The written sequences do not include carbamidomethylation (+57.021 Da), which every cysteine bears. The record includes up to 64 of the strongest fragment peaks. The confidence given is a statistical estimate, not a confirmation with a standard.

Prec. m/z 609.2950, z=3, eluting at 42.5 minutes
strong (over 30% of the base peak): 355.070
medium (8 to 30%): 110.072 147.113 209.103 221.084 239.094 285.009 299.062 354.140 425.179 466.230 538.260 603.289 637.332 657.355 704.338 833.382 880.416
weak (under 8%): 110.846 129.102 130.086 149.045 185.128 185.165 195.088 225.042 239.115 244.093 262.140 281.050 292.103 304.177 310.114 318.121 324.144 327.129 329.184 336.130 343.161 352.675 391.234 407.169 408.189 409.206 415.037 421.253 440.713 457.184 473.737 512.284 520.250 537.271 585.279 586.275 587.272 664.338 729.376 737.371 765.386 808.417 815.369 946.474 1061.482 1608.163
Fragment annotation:
147.113 y1
262.140 y2
409.206 y3
466.230 y4
603.289 y5
704.338 y6
352.675 y6²⁺
833.382 y7
946.474 y8
473.737 y8²⁺
1061.482 y9
537.271 y14³⁺
354.140 b3
425.179 b4
538.260 b5
637.332 b6
765.386 b7
880.416 b8
440.713 b8²⁺
129.102 y1-H2O
130.086 y1-NH3
585.279 y5-H2O
815.369 y7-H2O
408.189 y7-H2O²⁺
586.275 y10-H2O²⁺
336.130 b3-H2O
407.169 b4-H2O
520.250 b5-H2O
185.128 internal-AL
195.088 internal-HG
209.103 internal-HA
239.115 internal-TH
244.093 internal-QD
343.161 internal-VQD
457.184 internal-HGFD
110.072 immonium H
Best hit: DTHALVQDLETHGFDK
Probability correct: 99%
Modifications: none
Chemical formula: C79H120N22O28
Error: -0.6 ppm
Matched intensity: 53%
Precursor neutral mass: 1824.863 Da

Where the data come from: The analysed material came from Homo sapiens. Precursors were fragmented using HCD.